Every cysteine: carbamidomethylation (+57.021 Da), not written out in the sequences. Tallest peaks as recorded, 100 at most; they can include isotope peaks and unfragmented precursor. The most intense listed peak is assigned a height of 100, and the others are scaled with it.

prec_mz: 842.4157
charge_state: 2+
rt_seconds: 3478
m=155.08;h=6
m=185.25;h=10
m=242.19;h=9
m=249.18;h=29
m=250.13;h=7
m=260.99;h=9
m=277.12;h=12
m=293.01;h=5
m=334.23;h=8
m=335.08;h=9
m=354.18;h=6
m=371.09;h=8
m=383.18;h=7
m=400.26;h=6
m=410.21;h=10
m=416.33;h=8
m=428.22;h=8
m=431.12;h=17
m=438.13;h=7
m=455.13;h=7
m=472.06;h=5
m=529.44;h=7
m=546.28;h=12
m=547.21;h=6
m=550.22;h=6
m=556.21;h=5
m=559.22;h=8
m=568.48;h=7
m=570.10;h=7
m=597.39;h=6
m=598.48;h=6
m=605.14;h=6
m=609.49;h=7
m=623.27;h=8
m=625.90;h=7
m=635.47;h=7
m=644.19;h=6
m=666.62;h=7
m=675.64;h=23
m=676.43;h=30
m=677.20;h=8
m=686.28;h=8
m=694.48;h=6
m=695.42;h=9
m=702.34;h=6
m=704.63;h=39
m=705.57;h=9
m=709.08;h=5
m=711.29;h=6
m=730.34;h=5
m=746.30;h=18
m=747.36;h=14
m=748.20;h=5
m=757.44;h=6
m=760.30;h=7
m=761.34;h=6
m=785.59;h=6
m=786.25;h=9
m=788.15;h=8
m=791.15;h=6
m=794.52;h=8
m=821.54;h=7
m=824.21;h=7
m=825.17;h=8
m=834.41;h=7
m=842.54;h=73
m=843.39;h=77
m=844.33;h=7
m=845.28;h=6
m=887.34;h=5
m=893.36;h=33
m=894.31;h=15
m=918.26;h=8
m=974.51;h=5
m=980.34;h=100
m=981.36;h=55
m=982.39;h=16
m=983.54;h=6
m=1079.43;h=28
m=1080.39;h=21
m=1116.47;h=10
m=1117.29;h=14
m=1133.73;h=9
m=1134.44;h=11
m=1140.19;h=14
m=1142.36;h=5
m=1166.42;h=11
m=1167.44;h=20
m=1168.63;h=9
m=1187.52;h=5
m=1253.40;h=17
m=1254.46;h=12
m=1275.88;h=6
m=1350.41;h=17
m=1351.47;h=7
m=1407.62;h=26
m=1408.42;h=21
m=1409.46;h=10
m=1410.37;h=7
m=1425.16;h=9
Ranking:
1. LYGPSSVSFAEDFVR[+10.0083]: confident, 99%
Mods: a heavy SILAC label on R15
Molecular formula: C71[13C]6H112N14[15N]4O24
Calculated monoisotopic mass: 1682.8180 Da
Precursor mass error: -0.7 ppm
Explained intensity: 41%
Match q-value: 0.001
Measured neutral mass: 1682.817 Da
Ions assigned:
a2 249.18
b2 277.12
b3 334.23
y3 or b4 431.12
y4 546.28
b6 605.14
y12^2 675.64
b7-H2O 686.28
y13-H2O^2 695.42
y13^2 704.63
y6 746.30
y14^2 786.25
b8 791.15
y7 893.36
y7+i 894.31
y8 980.34
y8+i 981.36
y9 1079.43
y9+i 1080.39
y10 1166.42
b12 or y11 1253.40
y12 1350.41
y12+i 1351.47
y13 1407.62

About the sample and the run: The sample under study is from Sus scrofa domesticus. The sample: material: articular cartilage explant; medium: SILAC DMEM with 10% dialyzed FBS, heavy arginine and lysine. Protein digestion was performed with trypsin. Instrument: Orbitrap Fusion Lumos (fragmentation by HCD). MS2 resolution: low (0.5 m/z tolerance).